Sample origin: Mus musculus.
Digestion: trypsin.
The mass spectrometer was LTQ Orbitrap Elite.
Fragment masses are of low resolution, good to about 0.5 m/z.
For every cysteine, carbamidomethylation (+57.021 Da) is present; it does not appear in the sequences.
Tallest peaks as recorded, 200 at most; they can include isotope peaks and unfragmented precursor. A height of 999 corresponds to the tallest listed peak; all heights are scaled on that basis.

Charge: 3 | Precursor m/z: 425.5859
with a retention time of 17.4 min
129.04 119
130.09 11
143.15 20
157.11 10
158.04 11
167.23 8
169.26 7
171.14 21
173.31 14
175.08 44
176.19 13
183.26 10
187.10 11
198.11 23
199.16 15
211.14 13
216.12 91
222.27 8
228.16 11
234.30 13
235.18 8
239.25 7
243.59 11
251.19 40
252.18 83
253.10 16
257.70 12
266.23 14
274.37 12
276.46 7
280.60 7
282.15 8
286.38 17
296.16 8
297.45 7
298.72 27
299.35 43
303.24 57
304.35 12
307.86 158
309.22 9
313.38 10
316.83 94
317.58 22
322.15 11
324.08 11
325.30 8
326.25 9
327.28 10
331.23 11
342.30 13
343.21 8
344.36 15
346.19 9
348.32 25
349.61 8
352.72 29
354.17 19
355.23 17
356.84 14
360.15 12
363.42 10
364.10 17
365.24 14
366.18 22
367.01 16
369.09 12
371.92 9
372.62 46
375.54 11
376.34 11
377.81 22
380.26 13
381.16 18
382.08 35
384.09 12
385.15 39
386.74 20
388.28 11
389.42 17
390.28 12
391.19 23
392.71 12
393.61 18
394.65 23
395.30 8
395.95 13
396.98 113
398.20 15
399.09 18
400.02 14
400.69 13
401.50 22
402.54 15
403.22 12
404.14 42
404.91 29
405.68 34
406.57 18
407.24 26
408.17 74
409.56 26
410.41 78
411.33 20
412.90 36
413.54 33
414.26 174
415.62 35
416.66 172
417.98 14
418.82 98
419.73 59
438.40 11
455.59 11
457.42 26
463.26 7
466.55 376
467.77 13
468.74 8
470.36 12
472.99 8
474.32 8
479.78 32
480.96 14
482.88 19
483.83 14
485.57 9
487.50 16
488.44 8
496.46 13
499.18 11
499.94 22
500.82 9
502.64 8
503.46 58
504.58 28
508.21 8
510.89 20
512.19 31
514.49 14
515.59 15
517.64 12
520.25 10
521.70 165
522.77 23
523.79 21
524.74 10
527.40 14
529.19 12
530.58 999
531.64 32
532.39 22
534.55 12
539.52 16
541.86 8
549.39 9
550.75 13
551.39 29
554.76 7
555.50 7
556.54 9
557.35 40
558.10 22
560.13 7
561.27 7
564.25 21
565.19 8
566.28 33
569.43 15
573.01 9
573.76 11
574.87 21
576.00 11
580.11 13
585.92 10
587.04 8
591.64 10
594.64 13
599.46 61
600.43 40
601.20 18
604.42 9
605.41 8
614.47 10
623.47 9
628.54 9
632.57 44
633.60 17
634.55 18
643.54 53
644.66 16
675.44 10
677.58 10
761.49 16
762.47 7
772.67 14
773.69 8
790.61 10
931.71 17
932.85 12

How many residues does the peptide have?
Length: 11 residues.

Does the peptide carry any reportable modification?
No, none to report.

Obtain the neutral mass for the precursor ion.
1273.736 Da [(m/z − 1.00728) × 3].

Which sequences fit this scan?
QSKTVDIISRK (prob. 98%)

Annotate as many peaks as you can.
129.04 y1-H2O
198.11 b2-H2O
216.12 b2
252.18 y4^2
303.24 y2
466.55 y8^2
503.46 y4
521.70 y9-H2O^2 or y9-NH3^2
530.58 y9^2